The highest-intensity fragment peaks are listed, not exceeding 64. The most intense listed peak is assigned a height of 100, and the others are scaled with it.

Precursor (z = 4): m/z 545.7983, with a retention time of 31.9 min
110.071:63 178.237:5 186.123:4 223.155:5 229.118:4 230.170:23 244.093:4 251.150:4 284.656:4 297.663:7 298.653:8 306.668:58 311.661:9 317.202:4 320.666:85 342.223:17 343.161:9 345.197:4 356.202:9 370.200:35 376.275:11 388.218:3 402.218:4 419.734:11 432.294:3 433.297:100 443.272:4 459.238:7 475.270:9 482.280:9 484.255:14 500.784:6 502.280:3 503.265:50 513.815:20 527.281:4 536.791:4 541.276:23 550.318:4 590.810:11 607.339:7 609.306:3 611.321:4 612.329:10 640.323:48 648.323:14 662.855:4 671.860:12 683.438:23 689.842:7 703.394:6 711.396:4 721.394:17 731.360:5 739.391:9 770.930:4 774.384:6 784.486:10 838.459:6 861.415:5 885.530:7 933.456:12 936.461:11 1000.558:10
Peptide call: [+229.1629]-DGTHVVENVDTTHIGK[+229.1629]
Certainty: 99%
Modified residues: a TMT 6/10/11-plex tag on the N-terminus and a TMT 6/10/11-plex tag on K16
Monoisotopic mass: 2179.1639 Da
Explained intensity: 78%
Bond coverage: 14 of 15
From protein: Transglutaminase-like domain-containing protein (F13A1, A0ABI7ZQ87)
Position in protein: 448-463
Organism: Felis catus
Observed mass: 2179.164 Da
Order not fixed by the main ion series: H13-I14
Interpreted peaks: 376.275 y1 | 433.297 y2 | 683.438 y4 | 342.223 y4++ | 784.486 y5 | 885.530 y6 | 443.272 y6++ | 1000.558 y7 | 500.784 y7++ | 550.318 y8++ | 607.339 y9++ | 671.860 y10++ | 721.394 y11++ | 770.930 y12++ | 345.197 b1 | 402.218 b2 | 503.265 b3 | 640.323 b4 | 320.666 b4++ | 739.391 b5 | 370.200 b5++ | 838.459 b6 | 419.734 b6++ | 484.255 b7++ | 541.276 b8++ | 590.810 b9++ | 648.323 b10++ | 662.855 y10-H2O++ | 311.661 b4-H2O++ | 689.842 b11-H2O++ | 317.202 a1 | 475.270 a3 | 612.329 a4 | 711.396 a5 | 223.155 int HI-CO | 229.118 int VE | 244.093 int EN | 251.150 int HI | 343.161 int VEN | 110.071 imm(H) | 230.170 cleaved tag

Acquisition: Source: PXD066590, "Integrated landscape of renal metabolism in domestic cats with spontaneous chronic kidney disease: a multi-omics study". The sample analysed here came from Felis catus. Conditions of this sample: material: kidney medulla. Enzyme used for proteolysis: trypsin. Recorded on Orbitrap Fusion Lumos.